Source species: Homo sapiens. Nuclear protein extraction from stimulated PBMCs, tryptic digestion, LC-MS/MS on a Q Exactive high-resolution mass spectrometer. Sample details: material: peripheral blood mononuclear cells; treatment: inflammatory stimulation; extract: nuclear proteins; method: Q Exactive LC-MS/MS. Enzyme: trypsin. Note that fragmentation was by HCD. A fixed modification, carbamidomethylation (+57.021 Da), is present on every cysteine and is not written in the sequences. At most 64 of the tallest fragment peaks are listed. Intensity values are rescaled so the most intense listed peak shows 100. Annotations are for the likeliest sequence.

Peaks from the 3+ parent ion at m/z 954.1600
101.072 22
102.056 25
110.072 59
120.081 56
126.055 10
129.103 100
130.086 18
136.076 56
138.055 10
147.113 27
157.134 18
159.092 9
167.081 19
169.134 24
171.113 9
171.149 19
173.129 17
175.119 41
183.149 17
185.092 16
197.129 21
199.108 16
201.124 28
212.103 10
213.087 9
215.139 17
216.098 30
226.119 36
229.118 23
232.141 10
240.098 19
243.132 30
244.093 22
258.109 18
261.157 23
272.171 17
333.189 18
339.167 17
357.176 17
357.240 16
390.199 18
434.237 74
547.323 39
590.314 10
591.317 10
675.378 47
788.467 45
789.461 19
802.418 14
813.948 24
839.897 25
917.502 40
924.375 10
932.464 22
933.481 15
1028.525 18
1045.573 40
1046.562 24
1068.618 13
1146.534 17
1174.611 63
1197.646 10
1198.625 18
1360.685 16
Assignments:
  101.072 imm(Q)
  102.056 imm(E)
  129.103 b(2) 2+
  175.119 y(1)
  232.141 y(2)
  333.189 y(3)
  357.176 int. QDI
  434.237 y(4)
  547.323 y(5)
  590.314 b(10)-H2O 2+
  675.378 y(6)
  788.467 y(7)
  917.502 y(8)
  1028.525 y(9)-NH3
  1045.573 y(9)
  1068.618 b(9)
  1174.611 y(10)
  1197.646 b(10)
Leading candidate: KKEVNQDILENTSSVEQELQITTGR isolated at M+1, probability 65%; else KKEVNQDILEN(+0.98)TSSVEQELQITTGR, probability 20%; else something unlisted, probability 15%
The 1 Da shift has two readings: isotope or deamidation.
Protein's organism: Homo sapiens